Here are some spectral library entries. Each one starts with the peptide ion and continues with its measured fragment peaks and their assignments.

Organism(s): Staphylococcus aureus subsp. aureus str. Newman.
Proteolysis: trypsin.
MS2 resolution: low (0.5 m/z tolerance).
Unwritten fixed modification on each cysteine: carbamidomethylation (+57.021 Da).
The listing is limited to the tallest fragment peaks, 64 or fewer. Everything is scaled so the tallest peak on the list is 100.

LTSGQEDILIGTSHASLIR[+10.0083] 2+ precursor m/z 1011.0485
464.25 5
481.25 3
498.33 4 y4
569.37 5 y5
582.45 2
600.22 2
612.38 3
618.35 2
628.26 4
630.35 2
695.44 3
696.46 2
706.50 7 y6
713.39 5 b7-H2O
731.37 5 b7
743.55 2
768.02 2 y14^2
793.53 15 y7
808.47 4
823.60 3
826.45 10 b8-H2O
827.53 3
844.51 8 b8
856.50 4
860.59 4 y16^2
894.66 14 y8
897.63 11
904.16 14 y17^2
933.69 6 y9-H2O
939.57 10 b9-H2O
950.67 11
951.65 100 y9
957.60 8 b9
984.06 3
993.02 11
993.68 8
1046.81 4 y10-H2O
1052.71 7 b10-H2O
1053.75 2
1063.84 3
1064.73 44 y10
1065.70 3 y10+i
1070.58 8 b10
1097.59 2
1101.64 2
1159.81 3 y11-H2O
1176.99 6
1177.82 42 y11
1178.70 3 y11+i
1289.96 3
1290.91 14 y12
1291.79 2 y12+i
1406.09 9 y13
1406.95 2 y13+i
1434.85 2 b14-H2O
1453.03 4
1517.00 2 y14-H2O
1523.92 5 b15
1534.95 4 y14
1724.04 2 b17
1807.42 1
1819.17 2
1820.32 2
1837.16 6 b18
Confidence: 99%

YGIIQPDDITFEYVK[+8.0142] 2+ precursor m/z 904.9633
334.20 4 b3
349.27 1
417.34 4 y3
419.30 3 a4
445.23 4
447.33 4 b4
462.29 3
530.38 2
546.38 2 y4
547.45 2 a5
557.38 1
558.44 1
575.37 10 b5
617.96 1
672.80 5
681.81 1
692.50 2
693.48 2
730.05 1
738.47 2
784.60 1
794.62 5 y6
825.75 2
840.19 2
849.15 2
878.18 1
882.22 2
883.53 1
886.62 3
887.56 2
893.04 2
991.76 1
1022.73 2 y8
1038.59 1
1042.14 1
1073.57 1
1080.74 2
1089.25 2
1137.79 2
1158.97 2
1201.55 1
1216.85 1
1233.86 12
1234.76 100 y10
1235.98 3
1344.81 5 y11-H2O
1345.80 8 y11-NH3
1362.16 3
1362.83 14 y11
1392.83 2
1475.93 5 y12
Confidence: 99%

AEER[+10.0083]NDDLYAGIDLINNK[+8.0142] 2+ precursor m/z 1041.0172
366.26 6 y3-NH3
383.30 12 y3
496.40 8 y4 or b4
525.35 5
609.42 33 y5
610.42 9 b5
640.42 5
724.54 24 y6
725.41 47 b6
726.43 9 b6+i
737.11 9
812.81 6
840.42 100 b7
841.51 32 b7+i
864.56 13
876.72 24 y15^2
877.56 6
894.71 19 y8
895.54 11 y8+i
932.43 28
941.23 77 y16^2
953.43 32 b8
954.60 16 b8+i
965.75 36 y9
966.65 15 y9+i
997.45 11
1019.38 6
1020.23 7
1021.68 6
1023.48 15
1024.32 21
1088.62 8 a9
1116.55 50 b9
1117.54 19 b9+i
1128.78 24 y10
1129.85 9 y10+i
1159.70 8
1187.54 42 b10
1188.61 19 b10+i
1241.84 46 y11
1242.82 34 y11+i
1244.64 13 b11
1272.74 6
1273.80 5
1296.24 11
1296.86 7
1329.83 9
1330.79 8
1340.82 7 b12-NH3
1356.77 29 y12
1357.82 62 b12
1358.79 24 b12+i
1472.08 8
1472.79 77 b13
1473.86 30 b13+i
1474.75 6
1585.89 27 y14 or b14
1586.96 10
1671.06 5 a15
1698.94 37 b15
1700.05 21 b15+i
1813.18 10
1814.25 5
1928.33 6
Confidence: 99%